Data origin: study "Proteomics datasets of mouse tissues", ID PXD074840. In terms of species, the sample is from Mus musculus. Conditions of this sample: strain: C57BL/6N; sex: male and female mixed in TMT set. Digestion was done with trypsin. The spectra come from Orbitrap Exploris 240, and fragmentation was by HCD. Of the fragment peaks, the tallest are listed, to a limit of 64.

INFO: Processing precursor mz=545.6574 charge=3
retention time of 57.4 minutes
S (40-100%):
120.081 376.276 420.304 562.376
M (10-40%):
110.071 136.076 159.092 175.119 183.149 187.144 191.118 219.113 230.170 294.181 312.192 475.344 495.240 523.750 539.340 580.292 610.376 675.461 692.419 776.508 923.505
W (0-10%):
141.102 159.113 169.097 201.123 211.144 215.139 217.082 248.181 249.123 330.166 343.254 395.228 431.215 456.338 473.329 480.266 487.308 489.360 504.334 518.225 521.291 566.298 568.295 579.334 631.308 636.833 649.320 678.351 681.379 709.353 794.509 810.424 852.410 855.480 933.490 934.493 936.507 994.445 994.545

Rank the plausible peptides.
FASEITPITISVK(+229.16), 99%

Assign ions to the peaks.
mz,ion
376.276,y1
475.344,y2
562.376,y3
675.461,y4
776.508,y5
219.113,b2
649.320,b6
631.308,b6-H2O
191.118,a2
183.149,int. PI-CO
187.144,int. IT-CO
201.123,int. IS
211.144,int. PI
215.139,int. IT
217.082,int. SE
294.181,int. ITP-H2O
312.192,int. ITP
330.166,int. SEI
431.215,int. SEIT
120.081,Imm-F
230.170,intact tag

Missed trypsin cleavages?
Missed sites: 0.

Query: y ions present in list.
y1, y2, y3, y4 and y5.

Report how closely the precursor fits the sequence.
The theoretical value, m/z 545.6571, yields a relative error of +0.6 ppm.